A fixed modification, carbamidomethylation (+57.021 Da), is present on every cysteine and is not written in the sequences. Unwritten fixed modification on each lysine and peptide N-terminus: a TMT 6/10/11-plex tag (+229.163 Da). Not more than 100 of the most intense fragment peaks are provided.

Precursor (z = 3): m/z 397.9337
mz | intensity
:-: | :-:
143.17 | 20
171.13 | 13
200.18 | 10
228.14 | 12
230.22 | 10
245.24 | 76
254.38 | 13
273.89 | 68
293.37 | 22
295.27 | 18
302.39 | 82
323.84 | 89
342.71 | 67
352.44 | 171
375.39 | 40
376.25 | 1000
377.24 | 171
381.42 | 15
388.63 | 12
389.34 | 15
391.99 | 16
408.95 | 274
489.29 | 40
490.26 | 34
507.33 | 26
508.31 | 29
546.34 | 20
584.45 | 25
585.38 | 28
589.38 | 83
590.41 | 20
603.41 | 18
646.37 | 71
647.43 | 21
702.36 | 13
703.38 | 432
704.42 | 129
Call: IFVGGIK - tentative; else LFVGGIK - tentative; else LFVGGLK - speculative
Mass alone cannot separate the I and L versions.
Precursor neutral mass: 1190.779 Da
Fragment annotation for the first candidate: y2^2 at 245.24, y3^2 at 273.89, y4^2 at 302.39, b4^2 at 323.84, b5^2 at 352.44, y1 at 376.25, y1+i at 377.24, b6^2 at 408.95, y2 at 489.29, y3 at 546.34, b3 at 589.38, b3+i at 590.41, y4 at 603.41, b4 at 646.37, b4+i at 647.43, b5 at 703.38, b5+i at 704.42

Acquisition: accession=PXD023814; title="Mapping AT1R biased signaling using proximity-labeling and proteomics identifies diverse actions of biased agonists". Species of origin: Homo sapiens. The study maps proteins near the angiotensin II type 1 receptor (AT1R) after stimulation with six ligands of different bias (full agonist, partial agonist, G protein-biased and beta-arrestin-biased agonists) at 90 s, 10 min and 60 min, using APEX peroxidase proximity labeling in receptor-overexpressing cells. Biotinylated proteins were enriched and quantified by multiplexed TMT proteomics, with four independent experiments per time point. Experimental condition: material: cells (streptavidin-enriched proximity-labeled proteins); genotype: doxycycline-inducible AT1R-APEX overexpression; extract: biotin-streptavidin enrichment; method: TMT multiplexed labeling, Orbitrap. The proteins had been digested by trypsin. For these spectra the fragmentation method was CID. The fragment scans are low resolution (about ±0.5 m/z).